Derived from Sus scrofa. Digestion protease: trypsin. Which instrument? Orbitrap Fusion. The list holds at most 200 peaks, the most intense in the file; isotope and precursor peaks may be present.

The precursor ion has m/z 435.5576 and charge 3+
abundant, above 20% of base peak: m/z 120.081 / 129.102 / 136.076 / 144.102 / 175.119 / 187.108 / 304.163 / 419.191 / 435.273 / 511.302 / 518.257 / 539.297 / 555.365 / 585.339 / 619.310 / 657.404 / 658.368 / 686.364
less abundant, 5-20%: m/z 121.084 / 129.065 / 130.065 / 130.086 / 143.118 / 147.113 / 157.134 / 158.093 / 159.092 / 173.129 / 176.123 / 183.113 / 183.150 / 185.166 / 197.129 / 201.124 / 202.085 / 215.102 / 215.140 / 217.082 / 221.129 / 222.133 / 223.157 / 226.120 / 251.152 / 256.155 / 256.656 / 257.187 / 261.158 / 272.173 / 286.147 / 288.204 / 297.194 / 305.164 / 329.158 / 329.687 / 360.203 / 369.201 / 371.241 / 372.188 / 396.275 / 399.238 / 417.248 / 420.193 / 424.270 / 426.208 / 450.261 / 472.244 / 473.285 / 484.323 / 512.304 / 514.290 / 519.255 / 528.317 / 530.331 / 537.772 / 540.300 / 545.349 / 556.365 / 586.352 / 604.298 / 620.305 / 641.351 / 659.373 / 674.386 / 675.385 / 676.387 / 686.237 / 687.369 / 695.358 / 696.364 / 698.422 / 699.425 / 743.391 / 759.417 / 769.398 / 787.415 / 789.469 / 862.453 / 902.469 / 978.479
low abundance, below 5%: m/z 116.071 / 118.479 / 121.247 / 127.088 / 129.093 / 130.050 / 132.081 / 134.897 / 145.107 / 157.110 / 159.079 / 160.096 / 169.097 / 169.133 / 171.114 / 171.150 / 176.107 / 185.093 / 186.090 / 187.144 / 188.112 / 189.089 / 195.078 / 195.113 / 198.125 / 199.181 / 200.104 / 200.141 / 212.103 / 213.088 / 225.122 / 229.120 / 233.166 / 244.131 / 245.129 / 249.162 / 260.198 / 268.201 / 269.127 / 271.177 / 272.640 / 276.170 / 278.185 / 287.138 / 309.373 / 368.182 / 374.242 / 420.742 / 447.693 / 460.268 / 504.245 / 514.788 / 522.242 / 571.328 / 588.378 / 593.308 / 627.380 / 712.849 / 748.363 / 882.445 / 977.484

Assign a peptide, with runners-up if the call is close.
* DGRPLFTVDER [high]

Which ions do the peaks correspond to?
175.12,y1 +R
304.16,y2 +E
419.19,y3 +D
518.26,y4 +V
619.31,y5 +T
329.16,b3 +DGR
426.21,b4 +P
539.30,b5 +L
686.36,b6 +F
787.42,b7 +T
157.11,y1-H2O
158.09,y1-NH3
286.15,y2-H2O
287.14,y2-NH3
748.36,y6-H2O
769.40,b7-H2O
511.30,a5
658.37,a6
759.42,a7
424.27,int GRPL
120.08,imm F
121.08,imm F iso1
176.12,y1 iso1
305.16,y2 iso1
420.19,y3 iso1
512.30,a5 iso1
540.30,b5 iso1
659.37,a6 iso1
687.37,b6 iso1

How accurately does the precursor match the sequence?
theoretical_mz=435.5580; error=-0.8 ppm.

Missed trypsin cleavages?
There are none.